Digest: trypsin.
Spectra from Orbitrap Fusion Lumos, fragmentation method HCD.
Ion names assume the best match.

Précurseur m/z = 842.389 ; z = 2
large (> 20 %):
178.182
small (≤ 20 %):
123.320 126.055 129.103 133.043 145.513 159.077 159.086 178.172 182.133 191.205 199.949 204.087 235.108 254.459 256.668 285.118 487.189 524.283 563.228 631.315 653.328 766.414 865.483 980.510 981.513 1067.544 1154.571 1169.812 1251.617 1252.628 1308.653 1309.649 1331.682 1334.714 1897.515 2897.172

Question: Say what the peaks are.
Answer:
m/z 133.043: imm C(cam)
m/z 159.077: b2
m/z 524.283: y4
m/z 653.328: y5
m/z 766.414: y6
m/z 865.483: y7
m/z 980.510: y8
m/z 981.513: y8 13C
m/z 1067.544: y9
m/z 1154.571: y10
m/z 1251.617: y11
m/z 1252.628: y11 13C
m/z 1308.653: y12
m/z 1309.649: y12 13C

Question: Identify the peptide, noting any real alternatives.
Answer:
  SAGC(cam)GPSSDVIETFTR [99%]

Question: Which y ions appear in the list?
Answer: y4, y5, y6, y7, y8, y9, y10, y11 and y12.

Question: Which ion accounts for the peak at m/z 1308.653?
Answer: The peak at m/z 1308.653 comes from y12, that is, the last 12 residues (GPSSDVIETFTR), charge 1+.

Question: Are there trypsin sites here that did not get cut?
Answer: Count: 0.

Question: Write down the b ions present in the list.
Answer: b2.